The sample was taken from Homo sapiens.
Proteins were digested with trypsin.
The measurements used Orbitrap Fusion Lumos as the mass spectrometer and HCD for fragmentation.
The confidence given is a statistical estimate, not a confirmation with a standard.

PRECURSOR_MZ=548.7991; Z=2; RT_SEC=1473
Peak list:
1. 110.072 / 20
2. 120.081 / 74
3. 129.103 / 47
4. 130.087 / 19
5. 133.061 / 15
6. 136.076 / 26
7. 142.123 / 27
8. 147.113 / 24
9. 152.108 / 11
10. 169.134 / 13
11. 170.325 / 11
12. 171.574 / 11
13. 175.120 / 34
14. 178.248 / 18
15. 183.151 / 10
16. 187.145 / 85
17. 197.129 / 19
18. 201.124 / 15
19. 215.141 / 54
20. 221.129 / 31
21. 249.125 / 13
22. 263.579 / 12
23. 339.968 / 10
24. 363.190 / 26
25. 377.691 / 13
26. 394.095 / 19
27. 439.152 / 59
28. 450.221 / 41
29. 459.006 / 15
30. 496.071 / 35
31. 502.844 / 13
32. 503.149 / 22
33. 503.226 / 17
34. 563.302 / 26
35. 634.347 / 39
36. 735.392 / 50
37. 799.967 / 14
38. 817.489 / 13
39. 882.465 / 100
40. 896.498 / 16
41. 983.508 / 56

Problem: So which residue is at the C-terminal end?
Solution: K (lysine).

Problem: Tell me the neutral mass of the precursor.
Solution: Using (m/z − 1.00728) × 2, the mass is 1095.584 Da.

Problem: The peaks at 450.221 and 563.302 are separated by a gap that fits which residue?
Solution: A residue mass of 113.084, that of leucine or isoleucine (L/I), matches the observed gap of 113.081.

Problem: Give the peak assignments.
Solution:
| m/z | ion |
|---|---|
| 147.113 | y1 |
| 363.190 | y3 |
| 450.221 | y4 |
| 563.302 | y5 |
| 634.347 | y6 |
| 735.392 | y7 |
| 882.465 | y8 |
| 983.508 | y9 |
| 215.141 | b2 |
| 129.103 | y1-H2O |
| 130.087 | y1-NH3 |
| 197.129 | b2-H2O |
| 187.145 | a2 |
| 201.124 | int LS |
| 221.129 | int TF-CO |
| 249.125 | int TF |
| 120.081 | Imm-F |

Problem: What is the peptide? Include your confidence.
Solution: ITFTALSSEK
Reliability: near certain
Close rivals: -

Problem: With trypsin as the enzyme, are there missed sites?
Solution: Count: 0.